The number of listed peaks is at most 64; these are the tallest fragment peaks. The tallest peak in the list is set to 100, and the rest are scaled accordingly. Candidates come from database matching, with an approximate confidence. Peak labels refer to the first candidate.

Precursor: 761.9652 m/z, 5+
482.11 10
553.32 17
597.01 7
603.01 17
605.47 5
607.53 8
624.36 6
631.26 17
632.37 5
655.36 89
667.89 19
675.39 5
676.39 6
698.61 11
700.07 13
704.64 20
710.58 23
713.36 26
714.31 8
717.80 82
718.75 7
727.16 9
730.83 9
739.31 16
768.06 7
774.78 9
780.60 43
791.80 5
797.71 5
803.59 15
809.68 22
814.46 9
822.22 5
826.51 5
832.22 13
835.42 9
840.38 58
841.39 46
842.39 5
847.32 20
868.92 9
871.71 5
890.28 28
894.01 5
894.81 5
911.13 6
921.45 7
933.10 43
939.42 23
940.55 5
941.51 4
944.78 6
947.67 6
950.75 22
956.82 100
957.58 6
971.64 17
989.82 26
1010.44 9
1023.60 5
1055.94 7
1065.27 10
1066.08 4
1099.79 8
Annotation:
482.11  y4
553.32  y5 +A
624.36  y6 +A
739.31  y7 +D
840.38  y8 +T
939.42  y9 +V
1010.44  y10 +A
1065.27  b18^2+
710.58  b18^3+
780.60  b20^3+ +PI
809.68  b21^3+ +S
847.32  b22^3+ +L
933.10  b24^3+ +EQ
989.82  b26^3+ +AV
921.45  y9-H2O
890.28  b23^3+ or b15^2+
956.82  y18^2+ or b25^3+
940.55  y9 13C
Plausible peptides:
1) EDQKGQEHTIDELKQDSFPISLEQAVTDAAM[Oxidation]TSK (fairly confident, 90%)
Chemical formula: C160H257N43O62S
Precursor error: -2.7 ppm
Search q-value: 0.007
Protein match: Microtubule-associated protein 2 (Map2, P20357)
Taxon: Mus musculus
Measured neutral mass: 3804.790 Da
Residues whose order the peaks leave open: E1-F18, P19-I20, E23-Q24, M31-K34

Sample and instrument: Species listed for the study: Mus musculus and Rattus norvegicus. Sample details: method: Orbitrap Elite, nanoLC-MS/MS, CID top-10, positive; genotype: Noelin-1/2/3 triple knockout; treatment: affinity purification with anti-GluA1-4 antibody mix. The peptides result from digestion with trypsin. The fragmentation method was CID. Expect fragment mass errors of up to 0.5 m/z.